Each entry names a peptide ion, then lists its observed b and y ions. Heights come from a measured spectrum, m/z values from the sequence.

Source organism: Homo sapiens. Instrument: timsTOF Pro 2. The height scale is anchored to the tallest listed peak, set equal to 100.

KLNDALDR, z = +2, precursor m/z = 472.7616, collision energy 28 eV
242.186 : 11 b2, 290.146 : 12 y2, 356.229 : 9 b3, 403.230 : 22 y3, 471.256 : 20 b4, 474.267 : 46 y4
542.293 : 9 b5, 589.294 : 24 y5, 655.377 : 12 b6, 703.337 : 67 y6, 770.404 : 4 b7, 816.421 : 100 y7

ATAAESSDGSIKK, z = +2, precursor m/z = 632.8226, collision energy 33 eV
444.209 : 34 b5, 531.241 : 60 b6, 532.345 : 12 y5, 647.372 : 60 y6, 734.404 : 11 y7, 790.321 : 41 b9
821.436 : 89 y8, 877.353 : 54 b10, 950.479 : 73 y9, 1021.516 : 42 y10, 1092.553 : 100 y11

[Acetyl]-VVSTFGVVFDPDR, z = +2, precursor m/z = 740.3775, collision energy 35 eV
328.187 : 25 b3, 502.226 : 55 y4, 633.324 : 35 b6, 649.294 : 23 y5, 732.393 : 39 b7, 748.362 : 15 y6
831.461 : 17 b8, 904.452 : 32 y8, 978.529 : 45 b9, 1093.556 : 100 b10, 1152.568 : 14 y10

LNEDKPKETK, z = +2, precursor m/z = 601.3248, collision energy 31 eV
248.160 : 80 y2, 377.203 : 89 y3, 472.204 : 73 b4, 505.298 : 49 y4, 602.351 : 35 y5, 730.446 : 51 y6
825.446 : 84 b7, 845.473 : 100 y7, 954.489 : 33 b8, 974.515 : 59 y8, 1055.537 : 16 b9, 1088.558 : 67 y9

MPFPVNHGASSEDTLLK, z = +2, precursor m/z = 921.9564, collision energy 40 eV
229.101 : 34 b2, 260.197 : 36 y2, 373.281 : 60 y3, 376.169 : 100 b3, 473.222 : 14 b4, 474.329 : 65 y4
572.290 : 59 b5, 589.356 : 20 y5, 686.333 : 41 b6, 805.430 : 27 y7, 823.392 : 52 b7, 880.413 : 18 b8
892.462 : 29 y8, 951.451 : 6 b9, 963.499 : 28 y9, 1020.521 : 68 y10, 1038.483 : 12 b10, 1125.515 : 12 b11
1157.580 : 32 y11, 1254.557 : 13 b12, 1271.623 : 11 y12, 1369.584 : 11 b13, 1370.691 : 13 y13, 1467.744 : 16 y14
1470.632 : 23 b14, 1583.716 : 36 b15, 1614.812 : 6 y15, 1696.800 : 24 b16

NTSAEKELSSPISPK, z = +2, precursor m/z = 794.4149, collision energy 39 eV
244.166 : 31 y2, 331.198 : 65 y3, 541.334 : 30 y5, 628.366 : 20 y6, 631.305 : 85 b6, 715.398 : 24 y7
760.347 : 21 b7, 828.483 : 100 y8, 957.525 : 44 y9, 960.463 : 42 b9, 1047.495 : 20 b10, 1085.620 : 9 y10
1214.663 : 30 y11, 1257.632 : 34 b12, 1344.664 : 23 b13, 1372.732 : 10 y13

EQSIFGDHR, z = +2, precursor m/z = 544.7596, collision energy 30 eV
258.108 : 24 b2, 312.178 : 54 y2, 345.140 : 29 b3, 427.205 : 50 y3, 458.225 : 25 b4, 484.226 : 100 y4
631.295 : 90 y5, 744.379 : 79 y6, 831.411 : 89 y7, 914.400 : 38 b8

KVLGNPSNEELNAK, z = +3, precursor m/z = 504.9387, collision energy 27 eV
332.193 : 39 y3, 348.706 : 25 b7 2+, 398.276 : 54 b4, 445.277 : 26 y4, 470.248 : 45 b9 2+, 501.249 : 31 y9 2+
512.319 : 100 b5, 534.770 : 45 b10 2+, 574.320 : 21 y5, 591.312 : 25 b11 2+, 692.857 : 31 y13 2+, 696.404 : 40 b7
703.362 : 27 y6, 810.447 : 30 b8, 817.405 : 82 y7, 904.437 : 29 y8, 939.489 : 38 b9, 1001.490 : 14 y9
1068.532 : 6 b10

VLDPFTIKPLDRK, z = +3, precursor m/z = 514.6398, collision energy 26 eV
213.160 : 12 b2, 314.692 : 28 y5 2+, 328.187 : 20 b3, 435.282 : 17 y7 2+, 485.806 : 30 y8 2+, 559.340 : 33 y9 2+
607.866 : 100 y10 2+, 628.378 : 27 y5, 665.380 : 97 y11 2+, 721.922 : 76 y12 2+, 756.473 : 21 y6, 869.557 : 11 y7
970.604 : 14 y8, 1214.726 : 11 y10